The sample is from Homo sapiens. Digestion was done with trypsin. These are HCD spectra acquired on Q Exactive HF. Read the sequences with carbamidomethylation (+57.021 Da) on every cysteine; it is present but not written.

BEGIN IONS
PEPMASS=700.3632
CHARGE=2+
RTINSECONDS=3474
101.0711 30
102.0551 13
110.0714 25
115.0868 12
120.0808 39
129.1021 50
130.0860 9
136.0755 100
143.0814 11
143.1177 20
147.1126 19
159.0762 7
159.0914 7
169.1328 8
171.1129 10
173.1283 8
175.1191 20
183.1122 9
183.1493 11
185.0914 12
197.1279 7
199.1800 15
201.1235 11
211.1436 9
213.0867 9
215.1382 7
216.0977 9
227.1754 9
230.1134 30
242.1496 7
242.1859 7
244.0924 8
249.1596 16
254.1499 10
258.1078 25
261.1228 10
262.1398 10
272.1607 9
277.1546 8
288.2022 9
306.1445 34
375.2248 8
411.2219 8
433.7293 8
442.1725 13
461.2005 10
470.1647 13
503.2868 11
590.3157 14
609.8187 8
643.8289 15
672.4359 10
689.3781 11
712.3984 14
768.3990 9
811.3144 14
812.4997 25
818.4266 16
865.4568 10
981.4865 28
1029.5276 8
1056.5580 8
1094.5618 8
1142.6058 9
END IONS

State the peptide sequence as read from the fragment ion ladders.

The precursor sits at m/z 700.3632 with charge 2+, so the neutral mass is 1398.712 Da.

Beginning at water plus a proton (19.018), read the y ions from the C-terminus:
y2 262.1398: +243.1220 = tentatively D + K, or R + S, order unknown
y3 375.2248: +113.0850 = L/I
y4 503.2868: +128.0620 = Q
y5 590.3157: +87.0289 = S
y6 689.3781: +99.0624 = V
y7 818.4266: +129.0485 = E
y8 981.4865: +163.0599 = Y
y9 1094.5618: +113.0753 = L/I
Remainder from the last y ion to MH+: 305.16 = unidentified residues

b series, N-terminal residue first, counted from a proton (1.007):
b2 143.0814: +142.0741 = maybe A + A
b3 306.1445: +163.0631 = Y

Together the steps give [142.0741]YLYEVSQL[243.1220], with each open stretch written as its mass. Each L may be isoleucine.

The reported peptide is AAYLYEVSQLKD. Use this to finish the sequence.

Gap 142.0741 -> AA (142.074)
Gap 243.1220 -> KD (243.122)
Whole peptide: calculated 1398.703 Da, measured 1398.712.

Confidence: firm, 99%
Assignments: 262.14 -> y2; 375.22 -> y3; 503.29 -> y4; 590.32 -> y5; 689.38 -> y6; 818.43 -> y7; 981.49 -> y8; 1094.56 -> y9; 143.08 -> b2; 306.14 -> b3; 115.09 -> a2; 101.07 -> imm. Q; 102.06 -> imm. E; 136.08 -> imm. Y